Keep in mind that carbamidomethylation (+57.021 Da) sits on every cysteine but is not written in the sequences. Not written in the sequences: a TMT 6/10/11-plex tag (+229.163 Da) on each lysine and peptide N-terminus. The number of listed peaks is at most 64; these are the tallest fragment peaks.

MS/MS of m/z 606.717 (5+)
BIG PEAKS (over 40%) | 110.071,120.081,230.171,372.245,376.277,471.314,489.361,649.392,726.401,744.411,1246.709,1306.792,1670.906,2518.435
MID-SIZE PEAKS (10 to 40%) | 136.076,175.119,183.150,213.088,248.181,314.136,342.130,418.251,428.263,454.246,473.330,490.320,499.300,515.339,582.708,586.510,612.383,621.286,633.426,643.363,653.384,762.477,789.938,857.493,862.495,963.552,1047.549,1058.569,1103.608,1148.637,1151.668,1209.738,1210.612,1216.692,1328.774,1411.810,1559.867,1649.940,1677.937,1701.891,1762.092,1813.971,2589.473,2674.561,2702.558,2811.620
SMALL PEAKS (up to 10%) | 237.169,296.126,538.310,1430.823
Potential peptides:
1. SCGSSTPDEFPTDIPGTKGNFK (prob. 60%)
Precursor neutral mass: 3028.549 Da
Explained peaks: 376.28 -> y1, 1209.74 -> y7, 1306.79 -> y8, 621.29 -> b4, 120.08 -> imm(F), 230.17 -> whole tag

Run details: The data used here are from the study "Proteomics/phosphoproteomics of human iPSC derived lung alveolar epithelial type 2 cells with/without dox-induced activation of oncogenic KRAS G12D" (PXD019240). Organism: Homo sapiens. Experimental condition: strain: iPSC line with NKX2-1 GFP and SFTPC tdTomato reporters; material: iPSC-derived alveolar epithelial type 2 cells; genotype: doxycycline-inducible KRAS G12D in AAVS1; extract: whole proteome; tmt mix: doxycycline vs vehicle. Protein digestion was performed with trypsin. What were the spectra measured on? Q Exactive HF-X. The software merged each recognised isotope cluster into one peak at charge 1.